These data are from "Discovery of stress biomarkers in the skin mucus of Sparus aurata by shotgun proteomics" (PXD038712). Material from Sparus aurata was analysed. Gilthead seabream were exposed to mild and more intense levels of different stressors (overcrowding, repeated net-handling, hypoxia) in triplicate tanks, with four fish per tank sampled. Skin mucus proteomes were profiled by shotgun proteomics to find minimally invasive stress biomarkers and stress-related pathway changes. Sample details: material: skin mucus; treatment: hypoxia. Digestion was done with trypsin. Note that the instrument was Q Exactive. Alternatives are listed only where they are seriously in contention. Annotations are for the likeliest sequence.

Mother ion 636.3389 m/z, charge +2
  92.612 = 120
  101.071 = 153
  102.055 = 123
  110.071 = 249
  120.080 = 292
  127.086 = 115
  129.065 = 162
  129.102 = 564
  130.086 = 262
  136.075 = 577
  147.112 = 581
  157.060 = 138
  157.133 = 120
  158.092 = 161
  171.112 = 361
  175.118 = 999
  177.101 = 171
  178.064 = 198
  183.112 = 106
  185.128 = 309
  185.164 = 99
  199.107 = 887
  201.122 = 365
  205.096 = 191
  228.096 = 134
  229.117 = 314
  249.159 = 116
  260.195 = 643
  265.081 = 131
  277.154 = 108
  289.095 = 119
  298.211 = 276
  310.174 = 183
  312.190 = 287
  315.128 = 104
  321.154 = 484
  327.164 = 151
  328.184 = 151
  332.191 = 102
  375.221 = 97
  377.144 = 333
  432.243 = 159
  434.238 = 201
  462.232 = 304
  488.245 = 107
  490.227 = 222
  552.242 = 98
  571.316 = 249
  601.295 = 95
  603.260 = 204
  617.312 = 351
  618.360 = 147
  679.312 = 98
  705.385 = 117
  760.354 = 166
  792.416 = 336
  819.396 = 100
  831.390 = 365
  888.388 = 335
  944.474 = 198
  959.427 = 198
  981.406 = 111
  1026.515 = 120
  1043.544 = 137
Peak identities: 175.118 y1+ +R, 760.354 y6+, 831.390 y7+ +A, 944.474 y8+ +L, 1043.544 y9+ +V, 229.117 b2+ +EV, 328.184 b3+ +V, 158.092 y1-NH3+, 310.174 b3-H2O+, 102.055 a1+, 201.122 a2+, 101.071 Imm-Q
Candidates:
  EVVLAQEEQAR 90%
Elemental formula: C53H90N16O20; Share of listed intensity explained: 21%; Bond coverage: 5 of 10; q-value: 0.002; From protein: ELKS/RAB6-interacting/CAST family member 1 (LOC115595301, A0A671VQJ0); Residues: 924-934; Measured neutral mass: 1270.663 Da